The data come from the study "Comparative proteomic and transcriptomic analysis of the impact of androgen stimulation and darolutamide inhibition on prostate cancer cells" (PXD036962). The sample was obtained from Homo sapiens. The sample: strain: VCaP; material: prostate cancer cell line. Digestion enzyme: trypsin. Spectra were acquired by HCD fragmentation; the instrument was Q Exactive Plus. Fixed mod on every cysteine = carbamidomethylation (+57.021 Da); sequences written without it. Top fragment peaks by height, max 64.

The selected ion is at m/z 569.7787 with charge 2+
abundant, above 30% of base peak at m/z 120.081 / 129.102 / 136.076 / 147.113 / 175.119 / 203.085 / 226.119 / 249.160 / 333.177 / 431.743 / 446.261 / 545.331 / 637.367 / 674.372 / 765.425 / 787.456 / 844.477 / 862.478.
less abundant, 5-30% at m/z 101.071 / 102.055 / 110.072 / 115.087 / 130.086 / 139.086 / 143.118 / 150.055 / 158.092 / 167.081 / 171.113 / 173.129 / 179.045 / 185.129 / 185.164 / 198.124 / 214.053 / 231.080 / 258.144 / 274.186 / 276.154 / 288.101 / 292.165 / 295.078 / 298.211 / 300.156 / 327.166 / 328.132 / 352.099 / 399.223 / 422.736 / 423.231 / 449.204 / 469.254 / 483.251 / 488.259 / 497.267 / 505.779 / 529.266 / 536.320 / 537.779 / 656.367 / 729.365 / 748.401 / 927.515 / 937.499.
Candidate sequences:
1) M(ox)M(ox)GLEVLGEK (confidence 99%)
Chemical formula: C47H83N11O17S2
Theoretical neutral mass: 1137.5410 Da
Backbone bonds with an ion: 8 of 9
Organism: Homo sapiens
Measured neutral mass: 1137.543 Da
Residues the ladder does not order: none
Interpreted peaks: 844.477 is y8+; 333.177 is y3+; 129.102 is y1-H2O+; 446.261 is y4+; 147.113 is y1+; 674.372 is y6+; 545.331 is y5+; 787.456 is y7+; 130.086 is y1-NH3+; 295.078 is b2+; 231.080 is b2-CH4SO+; 300.156 is internal GLE; 288.101 is b3-CH4SO+; 258.144 is y2-H2O+; 399.223 is internal GLEV; 927.515 is y9-CH4SO+; 102.055 is imm. E; 656.367 is y6-H2O+; 276.154 is y2+; 352.099 is b3+; 537.779 is precursor-CH4SO++
Further peaks fit a co-eluting peptide: YLPQTYVVR/2 at m/z 569.82, with 175.119 is y1+; 274.186 is y2+; 536.320 is y4+; 637.367 is y5+; 765.425 is y6+; 862.478 is y7+